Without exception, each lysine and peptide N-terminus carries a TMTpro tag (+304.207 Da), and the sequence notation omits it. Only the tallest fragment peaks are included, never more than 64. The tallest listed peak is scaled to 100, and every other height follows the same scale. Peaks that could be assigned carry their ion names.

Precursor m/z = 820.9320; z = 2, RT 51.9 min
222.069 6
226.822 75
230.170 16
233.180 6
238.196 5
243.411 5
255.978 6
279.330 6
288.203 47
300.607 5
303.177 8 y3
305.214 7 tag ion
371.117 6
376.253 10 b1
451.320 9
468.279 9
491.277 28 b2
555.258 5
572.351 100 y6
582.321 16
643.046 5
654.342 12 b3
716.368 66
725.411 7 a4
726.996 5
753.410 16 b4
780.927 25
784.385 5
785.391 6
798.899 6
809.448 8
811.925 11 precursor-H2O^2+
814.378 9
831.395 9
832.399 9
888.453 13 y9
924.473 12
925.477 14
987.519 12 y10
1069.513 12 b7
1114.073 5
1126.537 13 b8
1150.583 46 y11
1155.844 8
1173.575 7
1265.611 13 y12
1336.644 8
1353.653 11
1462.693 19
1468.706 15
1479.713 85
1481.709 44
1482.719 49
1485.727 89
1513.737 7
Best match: ADYVSNDGIVAGR
Posterior probability: 0.99
Calculated monoisotopic mass: 1639.8490 Da
Mass error: +0.2 ppm
Explained intensity: 29%
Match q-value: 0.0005
Order not fixed by the main ion series: S5-D7, I9-V10, A11-R13

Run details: Digest: trypsin. Instrument: Orbitrap Fusion Lumos.